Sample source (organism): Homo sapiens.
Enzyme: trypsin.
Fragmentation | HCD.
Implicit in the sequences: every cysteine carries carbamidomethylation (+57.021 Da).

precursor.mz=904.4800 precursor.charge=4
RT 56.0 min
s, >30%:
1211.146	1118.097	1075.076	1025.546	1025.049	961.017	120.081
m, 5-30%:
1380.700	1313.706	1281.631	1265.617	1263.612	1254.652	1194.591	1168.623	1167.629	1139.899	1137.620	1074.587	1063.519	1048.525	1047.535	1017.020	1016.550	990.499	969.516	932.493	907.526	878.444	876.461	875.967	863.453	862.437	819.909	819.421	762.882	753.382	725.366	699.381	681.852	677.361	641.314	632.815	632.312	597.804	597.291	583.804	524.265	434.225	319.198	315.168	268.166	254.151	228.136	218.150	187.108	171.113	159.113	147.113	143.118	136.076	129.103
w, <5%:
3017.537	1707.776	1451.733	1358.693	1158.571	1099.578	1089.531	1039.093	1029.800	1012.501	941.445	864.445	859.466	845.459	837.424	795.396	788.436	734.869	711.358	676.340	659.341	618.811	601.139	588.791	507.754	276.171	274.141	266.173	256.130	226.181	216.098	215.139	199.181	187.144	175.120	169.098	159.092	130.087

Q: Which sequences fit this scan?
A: SDGIRGLYQGFSVSVQGIIIYRAAYFGVYDTAK (high)

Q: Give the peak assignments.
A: Imm-F at 120.081; y1-H2O at 129.103; y1-NH3 at 130.087; Imm-Y at 136.076; internal GI-CO at 143.118; y1 at 147.113; internal SV-CO at 159.113; internal SV-H2O at 169.098; internal GI at 171.113; internal SV at 187.108; y2 at 218.150; internal VQ at 228.136; internal SVS-H2O at 256.130; internal SVS at 274.141; internal SVQ at 315.168; y3 at 319.198; y4 at 434.225; b10^2 at 524.265; b11-H2O^2 at 588.791; y5 at 597.291; b11^2 at 597.804; b12-H2O^2 at 632.312; b12-H2O^2 13C at 632.815; b12^2 at 641.314; b13-H2O^2 at 681.852; b7 at 699.381; b14-H2O^2 at 725.366; y7 at 753.382; y13^2 at 762.882; y14^2 at 819.421; b8 at 862.437; y15^2 at 875.967; y16^2 at 932.493; y17^2 at 961.017; b9 at 990.499; y18-NH3^2 at 1016.550; y18^2 at 1025.049; y18^2 13C at 1025.546; b10 at 1047.535; y9 at 1063.519; y19^2 at 1074.587; b30^3 at 1099.578; y20^2 at 1118.097; y21^2 at 1167.629; b11 at 1194.591; y22^2 at 1211.146; b12-H2O at 1263.612; b12 at 1281.631; b13 at 1380.700; b27-NH3^2 at 1451.733

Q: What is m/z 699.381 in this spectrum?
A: m/z 699.381: b7, the first 7 residues (SDGIRGL), charge 1+.